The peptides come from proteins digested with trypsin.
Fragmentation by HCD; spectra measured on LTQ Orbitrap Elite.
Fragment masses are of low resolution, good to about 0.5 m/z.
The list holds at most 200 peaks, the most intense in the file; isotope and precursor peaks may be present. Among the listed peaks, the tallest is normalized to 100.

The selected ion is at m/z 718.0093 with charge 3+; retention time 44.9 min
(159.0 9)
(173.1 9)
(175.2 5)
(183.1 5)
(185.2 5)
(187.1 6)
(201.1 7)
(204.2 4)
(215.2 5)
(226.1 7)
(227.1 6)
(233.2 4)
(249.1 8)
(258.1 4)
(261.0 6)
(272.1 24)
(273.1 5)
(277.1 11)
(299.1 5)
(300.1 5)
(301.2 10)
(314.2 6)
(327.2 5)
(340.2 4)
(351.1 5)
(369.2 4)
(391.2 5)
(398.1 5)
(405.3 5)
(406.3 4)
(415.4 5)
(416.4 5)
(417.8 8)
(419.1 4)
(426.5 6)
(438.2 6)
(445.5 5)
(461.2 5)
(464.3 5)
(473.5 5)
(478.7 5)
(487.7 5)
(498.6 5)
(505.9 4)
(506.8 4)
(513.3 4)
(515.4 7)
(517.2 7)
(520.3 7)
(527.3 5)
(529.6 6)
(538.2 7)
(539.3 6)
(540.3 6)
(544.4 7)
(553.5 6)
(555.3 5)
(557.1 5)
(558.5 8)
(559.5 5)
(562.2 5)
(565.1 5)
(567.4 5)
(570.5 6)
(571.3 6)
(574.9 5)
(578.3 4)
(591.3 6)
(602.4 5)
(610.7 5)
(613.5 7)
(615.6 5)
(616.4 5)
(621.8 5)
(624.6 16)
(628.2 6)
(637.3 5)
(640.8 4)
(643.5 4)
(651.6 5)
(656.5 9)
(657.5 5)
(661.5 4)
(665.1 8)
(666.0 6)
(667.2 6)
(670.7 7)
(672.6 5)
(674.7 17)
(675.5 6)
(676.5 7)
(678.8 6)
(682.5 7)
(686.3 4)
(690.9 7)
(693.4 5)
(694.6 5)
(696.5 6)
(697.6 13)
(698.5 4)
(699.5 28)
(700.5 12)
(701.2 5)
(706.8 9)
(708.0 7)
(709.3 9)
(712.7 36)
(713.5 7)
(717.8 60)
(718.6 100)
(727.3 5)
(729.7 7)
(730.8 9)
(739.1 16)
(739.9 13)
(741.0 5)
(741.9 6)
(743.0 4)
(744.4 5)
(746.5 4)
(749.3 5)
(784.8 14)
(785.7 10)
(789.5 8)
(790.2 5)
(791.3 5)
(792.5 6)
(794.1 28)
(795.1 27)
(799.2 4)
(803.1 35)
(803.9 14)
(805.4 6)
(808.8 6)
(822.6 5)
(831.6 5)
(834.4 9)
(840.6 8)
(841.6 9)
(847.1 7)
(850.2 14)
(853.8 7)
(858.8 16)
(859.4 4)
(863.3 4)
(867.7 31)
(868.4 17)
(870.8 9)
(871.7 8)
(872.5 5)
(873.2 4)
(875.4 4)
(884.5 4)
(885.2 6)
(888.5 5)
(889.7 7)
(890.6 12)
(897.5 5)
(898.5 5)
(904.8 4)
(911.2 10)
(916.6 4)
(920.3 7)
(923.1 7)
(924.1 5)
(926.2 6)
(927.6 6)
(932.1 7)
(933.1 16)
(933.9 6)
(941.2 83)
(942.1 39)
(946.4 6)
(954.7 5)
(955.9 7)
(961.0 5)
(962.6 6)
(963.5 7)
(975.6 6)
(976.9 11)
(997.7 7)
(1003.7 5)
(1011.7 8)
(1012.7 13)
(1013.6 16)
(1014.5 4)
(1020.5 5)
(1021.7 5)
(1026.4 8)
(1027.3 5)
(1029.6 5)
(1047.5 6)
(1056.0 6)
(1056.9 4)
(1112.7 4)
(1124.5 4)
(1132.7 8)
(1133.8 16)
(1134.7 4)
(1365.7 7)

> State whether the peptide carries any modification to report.
Modifications to report: none.

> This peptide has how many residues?
19 amino acid residues.

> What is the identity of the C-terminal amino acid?
Lysine, symbol K.

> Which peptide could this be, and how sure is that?
TGIFEQETNGLQHQMSGFK (very high)

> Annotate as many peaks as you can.
438.2: y4
834.4: y7
417.8: y7²⁺
538.2: y9²⁺
1132.7: y10
674.7: y12²⁺
739.1: y13²⁺
803.1: y14²⁺
867.7: y15²⁺
941.2: y16²⁺
997.7: y17²⁺
1026.4: y18²⁺
159.0: b2
272.1: b3
676.5: b6
805.4: b7
1020.5: b9
277.1: y2-NH3
794.1: y14-H2O²⁺

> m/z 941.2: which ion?
The ion at m/z 941.2 is y16²⁺, corresponding to the last 16 residues (FEQETNGLQHQMSGFK), charge 2+.

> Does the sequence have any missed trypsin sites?
Missed sites: 0.

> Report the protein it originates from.
ABC-type Na+ efflux pump permease component-like protein (Ccel_1178, B8I035, Ruminiclostridium cellulolyticum), residues 73 to 91.